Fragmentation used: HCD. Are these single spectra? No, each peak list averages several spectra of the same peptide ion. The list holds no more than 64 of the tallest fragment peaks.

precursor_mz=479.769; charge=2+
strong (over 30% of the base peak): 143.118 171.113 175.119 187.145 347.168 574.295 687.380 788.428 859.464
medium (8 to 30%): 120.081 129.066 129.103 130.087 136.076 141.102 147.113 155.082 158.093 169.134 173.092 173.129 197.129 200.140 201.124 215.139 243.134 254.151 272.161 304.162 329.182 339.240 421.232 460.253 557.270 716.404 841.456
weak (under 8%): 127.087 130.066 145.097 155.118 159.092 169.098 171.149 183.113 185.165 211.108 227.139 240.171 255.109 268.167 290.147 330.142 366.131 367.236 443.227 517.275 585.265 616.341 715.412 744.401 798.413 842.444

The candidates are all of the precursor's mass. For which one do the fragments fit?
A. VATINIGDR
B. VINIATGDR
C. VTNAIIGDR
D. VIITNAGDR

Answer: A

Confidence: firm
Ions assigned:
* 574.295 = y5
* 788.428 = y7
* 175.119 = y1
* 143.118 = a2
* 187.145 = TI-CO internal
* 171.113 = b2
* 687.380 = y6
* 859.464 = y8
* 347.168 = y3
* 460.253 = y4
* 215.139 = TI internal
* 254.151 = b3-H2O
* 557.270 = y5-NH3
* 272.161 = b3
* 197.129 = TI-H2O internal
* 158.093 = y1-NH3
* 155.082 = AT-H2O internal
* 421.232 = y8-H2O²⁺
* 329.182 = TIN internal
* 841.456 = y8-H2O
* 173.092 = AT internal
* 330.142 = y3-NH3
* 443.227 = y4-NH3
* 842.444 = y8-NH3
* 145.097 = AT-CO internal
* 367.236 = b4-H2O
* 290.147 = y2